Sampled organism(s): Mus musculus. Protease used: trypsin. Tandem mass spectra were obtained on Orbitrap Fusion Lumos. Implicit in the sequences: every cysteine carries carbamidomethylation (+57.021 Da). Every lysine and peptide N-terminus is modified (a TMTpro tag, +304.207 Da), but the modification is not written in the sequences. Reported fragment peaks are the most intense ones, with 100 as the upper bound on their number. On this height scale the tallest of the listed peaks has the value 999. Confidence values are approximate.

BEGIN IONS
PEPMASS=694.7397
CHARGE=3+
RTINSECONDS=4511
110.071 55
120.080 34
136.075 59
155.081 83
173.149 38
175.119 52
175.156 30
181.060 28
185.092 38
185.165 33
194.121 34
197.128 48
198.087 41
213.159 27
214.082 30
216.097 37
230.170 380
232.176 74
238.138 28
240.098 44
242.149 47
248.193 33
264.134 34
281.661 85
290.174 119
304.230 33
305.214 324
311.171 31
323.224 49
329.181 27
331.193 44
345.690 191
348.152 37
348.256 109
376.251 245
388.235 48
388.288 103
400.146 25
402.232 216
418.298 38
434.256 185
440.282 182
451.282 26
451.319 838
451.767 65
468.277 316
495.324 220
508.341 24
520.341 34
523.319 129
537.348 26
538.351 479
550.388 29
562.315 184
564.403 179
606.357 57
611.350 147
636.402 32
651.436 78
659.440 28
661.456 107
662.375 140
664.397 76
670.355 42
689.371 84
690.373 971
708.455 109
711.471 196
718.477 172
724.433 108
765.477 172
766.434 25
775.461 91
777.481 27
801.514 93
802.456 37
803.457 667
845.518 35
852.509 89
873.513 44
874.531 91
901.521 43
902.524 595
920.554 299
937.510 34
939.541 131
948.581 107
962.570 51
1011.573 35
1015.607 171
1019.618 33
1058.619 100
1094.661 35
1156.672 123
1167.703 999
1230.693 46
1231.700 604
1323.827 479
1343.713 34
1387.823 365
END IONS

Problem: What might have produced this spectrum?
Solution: EQQIVIQSSGGLSK
How sure: secure, 99%

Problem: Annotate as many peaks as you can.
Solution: whole tag = 305.214; internal IQS-H2O = 311.171; internal IQS = 329.181; b1+ = 434.256; y1+ = 451.319; y2-H2O+ = 520.341; y2+ = 538.351; b2+ = 562.315; y3+ = 651.436; a3+ = 662.375; b3+ = 690.373; y4+ = 708.455; y5+ = 765.477; a4+ = 775.461; b4+ = 803.457; y6+ = 852.509; a5+ = 874.531; b5+ = 902.524; y7+ = 939.541; b6+ = 1015.607; b8+ = 1230.693

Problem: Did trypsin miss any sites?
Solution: No site was missed.

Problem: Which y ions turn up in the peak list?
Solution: y1, y2, y3, y4, y5, y6 and y7.

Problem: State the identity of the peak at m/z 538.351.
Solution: The identity of the m/z 538.351 peak is y2+: the last 2 residues (SK), charge 1+.